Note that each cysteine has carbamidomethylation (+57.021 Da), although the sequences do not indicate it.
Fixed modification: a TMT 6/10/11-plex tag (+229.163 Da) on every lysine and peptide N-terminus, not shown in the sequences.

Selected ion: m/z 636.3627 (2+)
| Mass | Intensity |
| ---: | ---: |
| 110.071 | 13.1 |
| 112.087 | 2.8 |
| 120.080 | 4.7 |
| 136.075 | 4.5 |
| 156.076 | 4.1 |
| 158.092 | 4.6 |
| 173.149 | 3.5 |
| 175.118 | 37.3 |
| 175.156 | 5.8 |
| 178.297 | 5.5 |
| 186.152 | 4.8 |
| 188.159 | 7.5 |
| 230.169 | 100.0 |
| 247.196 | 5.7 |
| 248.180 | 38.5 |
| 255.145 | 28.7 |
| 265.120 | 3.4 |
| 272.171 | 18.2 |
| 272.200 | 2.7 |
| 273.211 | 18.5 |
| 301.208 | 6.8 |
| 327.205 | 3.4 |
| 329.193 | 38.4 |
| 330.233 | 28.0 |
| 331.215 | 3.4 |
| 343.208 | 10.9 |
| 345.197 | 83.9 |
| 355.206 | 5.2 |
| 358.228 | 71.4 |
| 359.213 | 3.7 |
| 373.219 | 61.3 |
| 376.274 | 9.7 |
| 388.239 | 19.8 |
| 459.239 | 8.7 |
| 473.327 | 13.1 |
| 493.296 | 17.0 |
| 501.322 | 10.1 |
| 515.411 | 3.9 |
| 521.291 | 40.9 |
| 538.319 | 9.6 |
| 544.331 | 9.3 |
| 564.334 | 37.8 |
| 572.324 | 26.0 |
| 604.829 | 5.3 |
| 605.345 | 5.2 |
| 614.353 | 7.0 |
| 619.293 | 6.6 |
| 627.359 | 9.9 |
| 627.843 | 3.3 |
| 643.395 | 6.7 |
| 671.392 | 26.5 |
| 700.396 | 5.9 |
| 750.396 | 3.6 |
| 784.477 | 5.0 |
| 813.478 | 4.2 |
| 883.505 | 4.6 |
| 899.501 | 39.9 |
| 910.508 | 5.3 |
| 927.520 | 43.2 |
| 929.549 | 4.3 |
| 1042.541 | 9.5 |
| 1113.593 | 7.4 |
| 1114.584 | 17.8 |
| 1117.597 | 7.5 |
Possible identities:
1. N(+0.98)NLVIDTPR: secure, 99%
Mods: deamidation on N1
Theoretical neutral mass: 1270.7084 Da
Mass error: +1.9 ppm
Matched intensity: 50%
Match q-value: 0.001
Residues the ladder does not order: none
Explained peaks: 112.087 imm. R-NH3, 158.092 y1-NH3, 175.118 y1, 230.169 cleaved tag, 255.145 y2-NH3, 272.171 y2, 345.197 b1, 355.206 y3-H2O, 373.219 y3, 459.239 b2, 544.331 a3, 572.324 b3, 627.359 p-H2O^2, 627.843 p-NH3^2, 643.395 a4, 671.392 b4, 700.396 y6, 784.477 b5, 813.478 y7, 899.501 b6, 927.520 y8

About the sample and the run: Species listed for the study: Homo sapiens and Mus musculus. The sample: method: TMT isobaric labelling, high pH reversed-phase fractionation, nanoLC-MS/MS DDA; fraction: fraction 7. Digestion protease: trypsin. Ions fragmented via HCD.